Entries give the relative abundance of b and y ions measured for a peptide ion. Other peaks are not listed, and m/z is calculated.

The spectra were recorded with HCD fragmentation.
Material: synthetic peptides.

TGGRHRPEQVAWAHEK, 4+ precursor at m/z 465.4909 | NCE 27
147.11 5 y1
159.08 2 b2
207.11 5 y3^2
242.63 5 y4^2
276.16 6 y2
335.67 11 y5^2
340.51 28 b9^3
371.19 3 y6^2
373.53 8 b10^3
413.21 20 y3
446.23 8 b8^2
459.24 6 b12^3
484.25 35 y4
510.26 100 b9^2
528.60 3 b14^3
559.79 74 b10^2
571.62 5 b15^3
595.31 75 b11^2
670.33 58 y5
688.35 12 b12^2
723.87 9 b13^2
741.37 14 y6

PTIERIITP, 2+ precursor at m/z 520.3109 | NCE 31
116.07 100 y1
199.11 36 b2
217.12 47 y2
299.17 18 b5^2
355.71 30 b6^2
412.26 25 b7^2
462.78 28 b8^2
597.34 11 b5
599.39 5 y5
710.42 23 b6
728.43 18 y6
823.50 52 b7
841.51 54 y7
924.55 38 b8
942.56 59 y8

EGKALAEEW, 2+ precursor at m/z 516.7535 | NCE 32
205.10 100 y1
315.17 5 b3
334.14 4 y2
350.19 8 b7^2
386.20 14 b4
499.29 10 b5
570.32 15 b6
699.37 15 b7
828.41 21 b8

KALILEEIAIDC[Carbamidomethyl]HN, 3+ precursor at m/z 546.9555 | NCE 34
133.06 18 y1
200.14 3 b2
270.12 42 y2
313.22 7 b3
329.63 9 y5^2
334.72 3 b6^2
365.15 2 y6^2
399.24 5 b7^2
426.31 26 b4
430.15 38 y3
539.39 25 b5
545.18 73 y4
658.26 57 y5
668.43 33 b6
729.30 70 y6
797.48 100 b7
842.38 10 y7
910.56 25 b8
971.43 2 y8
981.60 13 b9

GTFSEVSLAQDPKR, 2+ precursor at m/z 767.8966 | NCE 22
400.27 75 y3
688.86 25 y12^2
714.39 50 y6
914.51 100 y8
1013.57 50 y9

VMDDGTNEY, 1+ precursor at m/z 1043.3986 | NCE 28
182.08 3 y1
231.12 23 b2
311.12 11 y2
346.14 21 b3
425.17 31 y3
461.17 28 b4
518.19 15 b5
526.21 18 y4
583.24 26 y5
619.24 34 b6
733.28 38 b7
813.29 11 y7
862.32 100 b8
944.33 10 y8

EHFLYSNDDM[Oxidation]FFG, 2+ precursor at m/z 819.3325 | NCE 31
223.11 100 y2
267.11 71 b2
414.18 99 b3
527.26 52 b4
561.23 23 b9^2
634.75 18 b10^2
690.32 61 b5
1121.45 80 b9
1268.49 88 b10
1415.56 24 b11

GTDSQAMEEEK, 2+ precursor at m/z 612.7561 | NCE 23
147.11 23 y1
159.08 34 b2
274.10 16 b3
276.16 23 y2
361.14 31 b4
405.20 21 y3
489.19 26 b5
533.72 44 y9^2
534.24 51 y4
560.23 20 b6
665.28 59 y5
691.27 16 b7
736.32 100 y6
864.38 30 y7
951.41 37 y8
1066.44 49 y9

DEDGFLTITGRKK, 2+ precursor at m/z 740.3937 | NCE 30
147.11 31 y1
245.08 26 b2
275.21 8 y2
360.10 15 b3
402.26 4 y7^2
417.13 35 b4
458.80 11 y8^2
488.33 21 y4
532.33 6 y9^2
560.85 44 y10^2
564.19 27 b5
589.38 56 y5
618.36 31 y11^2
677.28 9 b6
682.88 24 y12^2
702.46 40 y6
778.33 4 b7
803.51 100 y7
916.59 63 y8
1063.66 9 y9
1120.68 10 y10
1205.58 7 b11
1235.71 11 y11
1333.67 10 b12

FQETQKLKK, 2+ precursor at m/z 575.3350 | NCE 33
147.11 32 y1
275.21 21 y2
276.13 62 b2
388.29 15 y3
405.18 16 b3
437.77 4 y7^2
501.80 16 y8^2
506.22 4 b4
516.39 14 y4
634.28 5 b5
644.45 12 y5
745.49 41 y6
874.54 100 y7
1002.59 5 y8
1003.56 6 b8

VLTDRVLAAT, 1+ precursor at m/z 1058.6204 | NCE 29
213.16 4 b2
314.21 3 b3
429.23 3 b4
585.34 34 b5
630.39 100 y6
684.40 8 b6
745.42 5 y7
797.49 8 b7
846.47 4 y8
868.53 15 b8
939.56 51 b9

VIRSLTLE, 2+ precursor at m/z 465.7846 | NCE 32
148.06 77 y1
213.16 3 b2
261.14 27 y2
335.72 4 b6^2
369.26 13 b3
456.29 6 b4
569.38 20 b5
670.42 100 b6
718.41 24 y6
783.51 44 b7
831.49 6 y7

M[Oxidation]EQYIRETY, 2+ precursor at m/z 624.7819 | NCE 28
182.08 27 y1
277.09 36 b2
283.13 13 y2
405.14 46 b3
412.17 2 y3
419.20 4 b6^2
483.72 17 b7^2
486.74 2 y7^2
534.24 14 b8^2
551.26 3 y8^2
568.27 64 y4
681.36 55 y5
837.39 6 b6
844.42 100 y6
966.43 12 b7
972.48 88 y7
1067.48 11 b8
1101.52 21 y8

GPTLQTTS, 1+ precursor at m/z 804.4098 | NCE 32
155.08 17 b2
256.13 100 b3
369.21 46 b4
436.20 14 y4
497.27 33 b5
598.32 22 b6